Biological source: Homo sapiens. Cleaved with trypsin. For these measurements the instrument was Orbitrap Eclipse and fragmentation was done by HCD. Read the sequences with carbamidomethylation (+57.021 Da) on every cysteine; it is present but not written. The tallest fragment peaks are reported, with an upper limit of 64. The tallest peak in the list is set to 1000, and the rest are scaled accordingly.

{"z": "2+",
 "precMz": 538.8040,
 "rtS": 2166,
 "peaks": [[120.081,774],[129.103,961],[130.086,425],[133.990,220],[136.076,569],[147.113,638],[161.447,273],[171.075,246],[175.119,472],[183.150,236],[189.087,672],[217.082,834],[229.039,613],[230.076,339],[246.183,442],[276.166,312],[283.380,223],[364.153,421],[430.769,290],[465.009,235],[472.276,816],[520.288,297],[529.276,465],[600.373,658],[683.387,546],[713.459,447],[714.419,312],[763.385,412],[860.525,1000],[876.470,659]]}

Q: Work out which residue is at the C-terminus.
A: It is lysine (K).

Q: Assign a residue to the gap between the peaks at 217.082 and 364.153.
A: The interval measures 147.071 and matches phenylalanine (F), residue mass 147.068.

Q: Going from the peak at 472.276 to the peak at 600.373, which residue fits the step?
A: A difference of 128.097 is observed; it matches lysine (K), residue mass 128.095.

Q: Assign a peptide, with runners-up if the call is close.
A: SEFLKPEVK
Estimated confidence: high, 99%

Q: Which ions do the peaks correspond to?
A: 120.08 imm F | 129.10 y1-H2O | 130.09 y1-NH3 | 147.11 y1 | 189.09 a2 | 217.08 b2 | 246.18 y2 | 364.15 b3 | 430.77 y7++ | 472.28 y4 | 600.37 y5 | 713.46 y6 | 860.53 y7